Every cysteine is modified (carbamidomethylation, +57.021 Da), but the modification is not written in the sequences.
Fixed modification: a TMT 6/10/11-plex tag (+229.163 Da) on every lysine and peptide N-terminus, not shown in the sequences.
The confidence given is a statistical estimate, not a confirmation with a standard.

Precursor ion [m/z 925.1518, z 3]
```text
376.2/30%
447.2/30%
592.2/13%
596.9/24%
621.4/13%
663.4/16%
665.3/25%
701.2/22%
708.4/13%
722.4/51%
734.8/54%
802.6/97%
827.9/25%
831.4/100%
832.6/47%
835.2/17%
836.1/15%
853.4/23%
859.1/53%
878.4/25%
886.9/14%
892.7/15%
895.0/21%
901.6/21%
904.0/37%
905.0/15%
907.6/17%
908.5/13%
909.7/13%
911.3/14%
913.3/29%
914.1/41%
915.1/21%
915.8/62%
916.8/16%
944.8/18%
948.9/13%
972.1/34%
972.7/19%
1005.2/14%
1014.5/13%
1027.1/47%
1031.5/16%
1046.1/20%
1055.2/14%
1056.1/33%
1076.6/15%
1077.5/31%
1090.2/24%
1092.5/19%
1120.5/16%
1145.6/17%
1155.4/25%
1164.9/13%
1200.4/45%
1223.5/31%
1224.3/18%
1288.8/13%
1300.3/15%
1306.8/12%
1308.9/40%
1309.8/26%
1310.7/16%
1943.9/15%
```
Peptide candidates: {"VYEGSILEADCDILIPAASEK with a sodium ion in place of a proton (+21.982 Da) (unlocalised)": "strong"}
Taxon: Mus musculus; Observed mass: 2772.434 Da
Matched peaks: 831.4 y6; 802.6 b12^2; 915.8 b14^2; 734.8 y11^2; 859.1 b13^2; 832.6 y6 M+1; 972.1 b15^2; 1056.1 b17^2; 1223.5 y20^2; 1077.5 y18^2; 376.2 y1; 827.9 y13^2; 878.4 b6; 944.8 y7; 663.4 y4; 1120.5 b8; 1005.2 y16^2; 621.4 b3; 592.2 y3; 948.9 y15^2; 1306.8 b10

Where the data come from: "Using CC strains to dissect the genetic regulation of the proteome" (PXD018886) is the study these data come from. Organism of origin: Mus musculus. Sample conditions: material: liver; strain: Collaborative Cross inbred strains (mixed); mixed: 10 Collaborative Cross mice of both sexes plus pooled reference channel. The peptides come from proteins digested with trypsin. Fragmentation: CID; instrument: Orbitrap Fusion Lumos. Fragment m/z values are accurate only to about 0.5.